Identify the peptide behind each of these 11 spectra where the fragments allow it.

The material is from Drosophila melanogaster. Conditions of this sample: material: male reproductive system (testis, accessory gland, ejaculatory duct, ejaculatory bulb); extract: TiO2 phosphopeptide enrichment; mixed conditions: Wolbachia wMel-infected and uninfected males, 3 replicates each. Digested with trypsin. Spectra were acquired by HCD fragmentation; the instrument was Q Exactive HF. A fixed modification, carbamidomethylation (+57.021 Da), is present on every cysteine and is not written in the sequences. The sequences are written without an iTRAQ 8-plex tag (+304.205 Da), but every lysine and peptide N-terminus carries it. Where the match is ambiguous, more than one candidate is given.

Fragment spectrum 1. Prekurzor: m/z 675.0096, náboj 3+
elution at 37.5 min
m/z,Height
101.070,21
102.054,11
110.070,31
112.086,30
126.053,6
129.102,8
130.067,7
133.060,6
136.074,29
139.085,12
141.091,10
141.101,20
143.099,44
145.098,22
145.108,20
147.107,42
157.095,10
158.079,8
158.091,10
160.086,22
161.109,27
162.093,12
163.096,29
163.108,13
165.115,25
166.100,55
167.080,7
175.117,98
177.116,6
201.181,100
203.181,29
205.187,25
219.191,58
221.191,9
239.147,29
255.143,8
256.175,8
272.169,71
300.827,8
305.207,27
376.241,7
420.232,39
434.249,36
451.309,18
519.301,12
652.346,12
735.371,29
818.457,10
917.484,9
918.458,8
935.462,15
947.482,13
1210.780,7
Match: DVTDVRPPGETIS(ph)PR
Conf.: possible
Other candidates: DVTDVRPPGET(ph)ISPR [unlikely]
The doubt is over which residue is modified.
Annotation under the best match: immonium E at 102.054, immonium R-NH3 at 112.086, y1-NH3 at 158.091, y1 at 175.117, y2-NH3 at 255.143, y2 at 272.169, intact tag at 305.207, b1 at 420.232, b2 at 519.301, b4 at 735.371

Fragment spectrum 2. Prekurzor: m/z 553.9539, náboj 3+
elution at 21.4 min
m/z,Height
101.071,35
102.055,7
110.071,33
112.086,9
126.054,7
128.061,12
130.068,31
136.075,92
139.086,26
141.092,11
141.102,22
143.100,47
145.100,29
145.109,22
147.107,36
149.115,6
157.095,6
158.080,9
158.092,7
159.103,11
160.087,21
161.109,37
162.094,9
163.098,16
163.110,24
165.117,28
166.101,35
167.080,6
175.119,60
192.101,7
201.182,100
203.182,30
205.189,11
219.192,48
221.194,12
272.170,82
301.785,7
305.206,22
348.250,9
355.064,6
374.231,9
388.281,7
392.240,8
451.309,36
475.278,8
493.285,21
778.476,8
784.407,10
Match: STYQPLARS(ph)PR
Conf.: likely
Annotation: immonium Q at 101.071, immonium R-NH3 at 112.086, immonium Y at 136.075, y1-NH3 at 158.092, y1 at 175.119, y2 at 272.170, b1 at 392.240, b2-H2O at 475.278, b2 at 493.285, y7-H3PO4 at 778.476, b4 at 784.407

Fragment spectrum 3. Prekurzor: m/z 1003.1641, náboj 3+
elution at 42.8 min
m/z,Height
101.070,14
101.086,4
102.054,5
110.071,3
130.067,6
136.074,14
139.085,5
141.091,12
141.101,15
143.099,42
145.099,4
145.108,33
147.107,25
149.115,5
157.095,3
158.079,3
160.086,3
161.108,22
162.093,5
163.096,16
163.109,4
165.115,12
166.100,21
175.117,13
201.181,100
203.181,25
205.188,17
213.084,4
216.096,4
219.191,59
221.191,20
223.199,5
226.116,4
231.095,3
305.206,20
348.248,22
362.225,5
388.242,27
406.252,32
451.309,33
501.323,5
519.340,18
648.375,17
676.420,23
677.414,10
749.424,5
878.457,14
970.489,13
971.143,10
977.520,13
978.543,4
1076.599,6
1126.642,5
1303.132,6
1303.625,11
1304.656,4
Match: TIETEVVGDDYQEPQRS(ph)PQK
Conf.: probable
PTMs: phosphorylation on S17 | Precursor error: -3.1 ppm | Explained intensity: 28% | Cleavages seen: 9 of 19 | Order not shown by the fragments: G8-S17, P18-Q19
Annotation: immonium Q at 101.070, immonium E at 102.054, immonium Y at 136.074, intact tag at 305.206, b1 at 406.252, y1 at 451.309, b2-H2O at 501.323, b2 at 519.340, b3 at 648.375, y3 at 676.420, b4 at 749.424, b5 at 878.457, parent-H3PO4+++ at 970.489, b6 at 977.520, b7 at 1076.599, y7-H3PO4 at 1126.642

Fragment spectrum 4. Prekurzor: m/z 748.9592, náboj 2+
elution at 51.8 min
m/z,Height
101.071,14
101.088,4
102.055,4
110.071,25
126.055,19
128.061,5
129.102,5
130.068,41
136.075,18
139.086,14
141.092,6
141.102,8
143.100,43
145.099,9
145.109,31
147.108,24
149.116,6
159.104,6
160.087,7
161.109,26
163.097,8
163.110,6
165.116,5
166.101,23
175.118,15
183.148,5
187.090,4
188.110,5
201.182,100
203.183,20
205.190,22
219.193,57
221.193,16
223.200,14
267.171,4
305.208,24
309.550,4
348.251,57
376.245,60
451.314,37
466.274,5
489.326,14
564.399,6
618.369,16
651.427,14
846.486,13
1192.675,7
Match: ALELDSLK
Conf.: likely
Annotation: immonium E at 102.055, intact tag at 305.208, a1 at 348.251, b1 at 376.245, y1 at 451.314, b2 at 489.326, y2 at 564.399, b3 at 618.369, y3 at 651.427, b5 at 846.486

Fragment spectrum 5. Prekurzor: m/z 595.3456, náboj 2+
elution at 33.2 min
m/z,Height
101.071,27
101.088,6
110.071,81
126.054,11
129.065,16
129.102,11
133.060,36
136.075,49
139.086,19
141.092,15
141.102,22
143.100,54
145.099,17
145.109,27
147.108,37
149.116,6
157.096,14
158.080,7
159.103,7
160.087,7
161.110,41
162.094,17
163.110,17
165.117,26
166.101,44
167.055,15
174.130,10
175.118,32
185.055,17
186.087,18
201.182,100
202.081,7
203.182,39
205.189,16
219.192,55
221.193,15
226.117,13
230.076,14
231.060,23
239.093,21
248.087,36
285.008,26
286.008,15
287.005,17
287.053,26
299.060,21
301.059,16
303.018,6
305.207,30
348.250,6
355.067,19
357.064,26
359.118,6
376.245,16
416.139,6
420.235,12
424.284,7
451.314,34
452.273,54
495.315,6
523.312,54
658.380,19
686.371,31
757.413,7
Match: no confident match

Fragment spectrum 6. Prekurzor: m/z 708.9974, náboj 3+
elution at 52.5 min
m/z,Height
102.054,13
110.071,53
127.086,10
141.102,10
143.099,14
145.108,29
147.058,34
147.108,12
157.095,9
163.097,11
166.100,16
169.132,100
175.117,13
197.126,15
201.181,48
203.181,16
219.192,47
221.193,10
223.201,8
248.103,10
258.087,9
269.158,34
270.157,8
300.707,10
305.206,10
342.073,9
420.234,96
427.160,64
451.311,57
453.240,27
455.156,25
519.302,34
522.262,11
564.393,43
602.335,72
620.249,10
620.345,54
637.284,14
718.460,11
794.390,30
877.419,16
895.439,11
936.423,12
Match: not identified

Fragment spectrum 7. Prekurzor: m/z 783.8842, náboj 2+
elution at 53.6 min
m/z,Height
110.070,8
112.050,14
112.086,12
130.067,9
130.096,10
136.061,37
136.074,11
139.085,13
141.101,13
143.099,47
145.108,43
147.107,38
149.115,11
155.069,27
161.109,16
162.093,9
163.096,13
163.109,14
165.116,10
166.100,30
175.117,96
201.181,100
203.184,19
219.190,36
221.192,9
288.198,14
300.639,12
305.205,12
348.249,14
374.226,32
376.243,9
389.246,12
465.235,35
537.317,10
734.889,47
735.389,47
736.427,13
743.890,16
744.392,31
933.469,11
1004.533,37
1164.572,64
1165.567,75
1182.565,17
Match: CAS(ph)QSLFTIR
Conf.: probable
Other candidates: CASQS(ph)LFTIR [unlikely]
The doubt is over which residue is modified.
PTMs: phosphorylation on S3 | Precursor error: -2.6 ppm | Explained intensity: 28% | Cleavages seen: 5 of 9 | Order not shown by the fragments: A2-Q4, S5-F7
Annotation under the best match: immonium R-NH3 at 112.086, y1 at 175.117, y2 at 288.198, y3 at 389.246, b1 at 465.235, parent-H3PO4++ at 734.889, parent-H3PO4++ isotope at 735.389, y6 at 736.427, b6-H3PO4 at 933.469, y9-H3PO4 at 1004.533

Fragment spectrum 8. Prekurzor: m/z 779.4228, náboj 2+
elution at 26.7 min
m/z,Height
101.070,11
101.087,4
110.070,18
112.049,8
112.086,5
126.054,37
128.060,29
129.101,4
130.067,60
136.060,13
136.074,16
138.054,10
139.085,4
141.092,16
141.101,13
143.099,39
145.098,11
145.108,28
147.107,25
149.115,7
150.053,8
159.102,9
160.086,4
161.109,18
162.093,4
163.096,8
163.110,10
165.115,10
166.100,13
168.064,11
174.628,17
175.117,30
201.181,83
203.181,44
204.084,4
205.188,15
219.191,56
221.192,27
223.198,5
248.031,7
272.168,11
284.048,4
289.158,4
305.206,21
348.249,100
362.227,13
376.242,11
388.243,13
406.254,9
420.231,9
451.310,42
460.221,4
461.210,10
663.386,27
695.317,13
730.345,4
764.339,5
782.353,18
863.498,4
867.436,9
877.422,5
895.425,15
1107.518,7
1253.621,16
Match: TCESLPDK
Conf.: likely
Annotation: intact tag at 305.206, b1 at 406.254, y1 at 451.310, y3 at 663.386, b3 at 695.317, b4-H2O at 764.339, b4 at 782.353, y5 at 863.498, b5-H2O at 877.422, b7 at 1107.518

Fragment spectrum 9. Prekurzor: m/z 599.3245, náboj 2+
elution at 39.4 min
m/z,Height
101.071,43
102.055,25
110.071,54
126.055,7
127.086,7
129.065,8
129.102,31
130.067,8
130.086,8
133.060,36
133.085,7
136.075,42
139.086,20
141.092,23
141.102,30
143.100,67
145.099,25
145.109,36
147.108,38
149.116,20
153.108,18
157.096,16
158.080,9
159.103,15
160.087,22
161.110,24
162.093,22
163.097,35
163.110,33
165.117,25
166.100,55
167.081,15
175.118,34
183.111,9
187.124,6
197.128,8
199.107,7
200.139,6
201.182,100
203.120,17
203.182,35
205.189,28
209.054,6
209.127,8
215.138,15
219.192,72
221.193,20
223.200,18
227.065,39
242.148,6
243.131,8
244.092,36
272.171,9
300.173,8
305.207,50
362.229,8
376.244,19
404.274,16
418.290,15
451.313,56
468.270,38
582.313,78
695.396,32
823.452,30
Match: YNIQIEN
Conf.: likely
Annotation: immonium Q at 101.071, immonium E at 102.055, y1 at 133.060, immonium Y at 136.075, y2-H2O at 244.092, b1 at 468.270, b2 at 582.313, b3 at 695.396, b4 at 823.452

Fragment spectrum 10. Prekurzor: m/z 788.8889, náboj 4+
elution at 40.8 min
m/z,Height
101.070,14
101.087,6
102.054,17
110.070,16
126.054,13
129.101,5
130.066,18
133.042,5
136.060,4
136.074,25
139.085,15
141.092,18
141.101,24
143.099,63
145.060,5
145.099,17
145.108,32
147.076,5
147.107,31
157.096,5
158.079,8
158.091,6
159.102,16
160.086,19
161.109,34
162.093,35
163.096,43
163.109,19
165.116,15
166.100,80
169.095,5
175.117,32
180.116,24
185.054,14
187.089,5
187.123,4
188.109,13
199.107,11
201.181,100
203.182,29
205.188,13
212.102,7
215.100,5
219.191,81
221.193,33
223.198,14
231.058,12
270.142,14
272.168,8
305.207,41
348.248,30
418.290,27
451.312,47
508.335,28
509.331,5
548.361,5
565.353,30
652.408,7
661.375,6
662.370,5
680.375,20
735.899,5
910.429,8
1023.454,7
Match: IQDKDFDDDDDDVVDDNGGK
Conf.: probable
PTMs: only the fixed ones | Precursor error: +2.1 ppm | Explained intensity: 16% | Cleavages seen: 7 of 19 | From protein: Large ribosomal subunit protein eL22 (CG9871, Q8T3X3) | Order not shown by the fragments: Q2-D3, K4-D7, V13-N17
Annotation: immonium Q at 101.070, intact tag at 305.207, b1 at 418.290, y1 at 451.312, y2 at 508.335, y3 at 565.353, b3 at 661.375, y4-NH3 at 662.370, b7++ at 735.899, b12++ at 1023.454

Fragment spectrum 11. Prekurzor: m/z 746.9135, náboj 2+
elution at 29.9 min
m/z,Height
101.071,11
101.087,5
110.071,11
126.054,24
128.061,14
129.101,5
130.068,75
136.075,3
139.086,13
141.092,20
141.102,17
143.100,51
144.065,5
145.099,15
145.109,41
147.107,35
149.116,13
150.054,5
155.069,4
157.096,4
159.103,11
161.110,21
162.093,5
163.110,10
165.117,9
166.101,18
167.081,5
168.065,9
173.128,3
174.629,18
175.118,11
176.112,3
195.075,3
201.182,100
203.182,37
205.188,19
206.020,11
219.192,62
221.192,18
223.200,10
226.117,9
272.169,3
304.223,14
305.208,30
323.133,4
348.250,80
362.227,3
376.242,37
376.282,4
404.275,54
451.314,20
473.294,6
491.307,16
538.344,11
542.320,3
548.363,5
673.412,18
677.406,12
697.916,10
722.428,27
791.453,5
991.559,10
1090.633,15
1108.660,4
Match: VSLS(ph)PSSK
Conf.: probable
PTMs: phosphorylation on S4 | Precursor error: -2.3 ppm | Explained intensity: 18% | Cleavages seen: 5 of 7 | Order not shown by the fragments: L3-S4, P5-S6
Annotation: intact tag at 305.208, a1 at 376.282, b1 at 404.275, y1 at 451.314, b2-H2O at 473.294, b2 at 491.307, y2 at 538.344, b4-H3PO4 at 673.412, parent-H3PO4++ at 697.916, y4 at 722.428, y5-H3PO4 at 791.453, y7-H3PO4 at 991.559